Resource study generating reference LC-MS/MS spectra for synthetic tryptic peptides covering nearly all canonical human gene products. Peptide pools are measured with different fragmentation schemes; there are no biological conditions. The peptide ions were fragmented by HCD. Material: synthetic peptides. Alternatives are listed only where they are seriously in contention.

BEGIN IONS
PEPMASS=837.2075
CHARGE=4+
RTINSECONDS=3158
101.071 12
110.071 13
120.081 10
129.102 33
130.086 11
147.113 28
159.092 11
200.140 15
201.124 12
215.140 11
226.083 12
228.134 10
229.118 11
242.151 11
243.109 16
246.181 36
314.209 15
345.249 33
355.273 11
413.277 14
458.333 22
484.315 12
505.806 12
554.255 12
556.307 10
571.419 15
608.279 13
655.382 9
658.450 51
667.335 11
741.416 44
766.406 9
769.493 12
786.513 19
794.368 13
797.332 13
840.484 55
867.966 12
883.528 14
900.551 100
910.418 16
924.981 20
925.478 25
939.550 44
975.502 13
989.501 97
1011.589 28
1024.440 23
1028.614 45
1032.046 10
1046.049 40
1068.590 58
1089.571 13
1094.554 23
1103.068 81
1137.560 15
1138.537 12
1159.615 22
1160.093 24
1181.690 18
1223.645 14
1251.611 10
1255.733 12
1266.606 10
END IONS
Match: KLLEQEVVEITEWHNEINIQNQSLLVVK (confidence 0.99)
Theoretical neutral mass: 3344.7980 Da | Error: +0.9 ppm | Neutral mass: 3344.801 Da
Explained peaks:
- 101.07: imm(Q)
- 110.07: imm(H)
- 129.10: y1-18
- 130.09: y1-17
- 147.11: y1
- 159.09: imm(W)
- 200.14: IN-28 internal
- 201.12: SL internal
- 215.14: IT internal
- 228.13: IN internal
- 229.12: EV internal
- 242.15: IQ internal
- 243.11: QN internal
- 246.18: y2
- 314.21: SLL internal
- 345.25: y3
- 355.27: b3
- 413.28: SLLV internal
- 458.33: y4
- 484.32: b4
- 505.81: y9-18^2
- 571.42: y5
- 658.45: y6
- 741.42: b6
- 769.49: y7-17
- 786.51: y7
- 840.48: b7
- 867.97: b14^2
- 883.53: y8-17
- 900.55: y8
- 924.98: b15^2
- 925.48: b15^2 iso1
- 939.55: b8
- 989.50: b16^2
- 1011.59: y9-17
- 1028.61: y9
- 1046.05: b17^2
- 1068.59: b9
- 1094.55: b18-17^2
- 1103.07: b18^2
- 1159.62: b19^2
- 1181.69: b10
- 1223.65: b20^2
- 1255.73: y11